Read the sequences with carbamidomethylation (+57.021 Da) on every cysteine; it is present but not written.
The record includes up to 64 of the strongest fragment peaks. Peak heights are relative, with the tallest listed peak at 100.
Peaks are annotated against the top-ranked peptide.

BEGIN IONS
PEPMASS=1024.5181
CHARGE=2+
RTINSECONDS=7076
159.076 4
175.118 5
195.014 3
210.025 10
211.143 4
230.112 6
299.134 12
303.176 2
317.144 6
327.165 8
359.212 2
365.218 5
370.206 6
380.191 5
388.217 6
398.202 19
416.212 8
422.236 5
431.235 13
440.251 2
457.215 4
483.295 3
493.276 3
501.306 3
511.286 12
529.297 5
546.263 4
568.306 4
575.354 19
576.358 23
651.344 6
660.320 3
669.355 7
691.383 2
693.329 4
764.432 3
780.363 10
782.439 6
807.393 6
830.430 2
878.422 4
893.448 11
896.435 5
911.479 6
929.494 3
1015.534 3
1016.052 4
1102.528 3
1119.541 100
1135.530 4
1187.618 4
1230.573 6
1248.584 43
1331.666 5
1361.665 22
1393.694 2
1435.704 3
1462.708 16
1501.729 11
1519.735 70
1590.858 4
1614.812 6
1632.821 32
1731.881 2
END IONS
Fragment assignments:
mz,ion
175.12,y1
303.18,y2
431.24,y3
546.26,y4
693.33,y5
780.36,y6
893.45,y7
1119.54,y9
1248.58,y10
1361.67,y11
1462.71,y12
1519.74,y13
1632.82,y14
1731.88,y15
159.08,b2
230.11,b3
317.14,b4
416.21,b5
529.30,b6
929.49,b10
1230.57,y10-H2O
1501.73,y13-H2O
1614.81,y14-H2O
299.13,b4-H2O
398.20,b5-H2O
511.29,b6-H2O
568.31,b7-H2O
669.36,b8-H2O
782.44,b9-H2O
911.48,b10-H2O
388.22,a5
Peptide call: TGASVLGTLEPELSFDQQR
Conf.: confident, 99%
PTMs: none
Formula: C88H142N24O32
Theoretical neutral mass: 2047.0222 Da
Error: -0.3 ppm
Explained intensity: 73%
Protein match: Citrate synthase (prpC, Q9I5E3)
Precursor neutral mass: 2047.022 Da

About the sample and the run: Species of origin: Pseudomonas aeruginosa PAO1. Sample conditions: strain: PAO1; material: cell lysate; medium: iron-starvation medium. The protease used was trypsin. Data were collected on Q Exactive.